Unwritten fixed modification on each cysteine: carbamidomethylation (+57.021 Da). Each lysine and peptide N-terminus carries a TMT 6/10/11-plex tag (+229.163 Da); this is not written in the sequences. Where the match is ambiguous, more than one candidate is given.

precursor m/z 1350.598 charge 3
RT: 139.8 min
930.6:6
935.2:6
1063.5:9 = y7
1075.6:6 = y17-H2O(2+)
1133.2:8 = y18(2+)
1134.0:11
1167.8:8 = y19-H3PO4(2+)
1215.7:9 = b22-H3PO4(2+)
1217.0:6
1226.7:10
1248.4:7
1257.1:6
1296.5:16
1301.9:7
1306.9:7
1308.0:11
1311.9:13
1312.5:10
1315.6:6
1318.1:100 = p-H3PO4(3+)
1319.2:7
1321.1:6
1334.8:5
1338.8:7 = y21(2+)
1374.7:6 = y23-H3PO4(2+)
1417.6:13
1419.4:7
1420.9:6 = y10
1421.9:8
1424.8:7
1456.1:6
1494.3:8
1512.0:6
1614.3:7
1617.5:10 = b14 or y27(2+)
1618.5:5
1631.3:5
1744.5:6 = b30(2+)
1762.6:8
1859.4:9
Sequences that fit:
  GPSSQEDESGGLEDS(+79.97)PDRGACSTPEMPQFESVK isolated at M+1 (0.60)
  GPSSQEDESGGLEDSPDRGACST(+79.97)PEMPQFESVK isolated at M+1 (0.15)
  GPSSQEDESGGLEDSPDRGACS(+79.97)TPEMPQFESVK isolated at M+1 (0.10)
  none of these (0.15)
Source protein: Band 4.1-like protein 1 (Epb41l1, Q9Z2H5)

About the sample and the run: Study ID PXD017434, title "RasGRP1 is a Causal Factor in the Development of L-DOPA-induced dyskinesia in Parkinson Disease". The origin of the sample is Mus musculus. Experimental condition: material: striatum; treatment: L-DOPA; extract: phosphopeptide enrichment (Fe-NTA). The peptides come from proteins digested with trypsin. Fragmentation by CID; spectra measured on Orbitrap Fusion. MS2 resolution: low (0.5 m/z tolerance).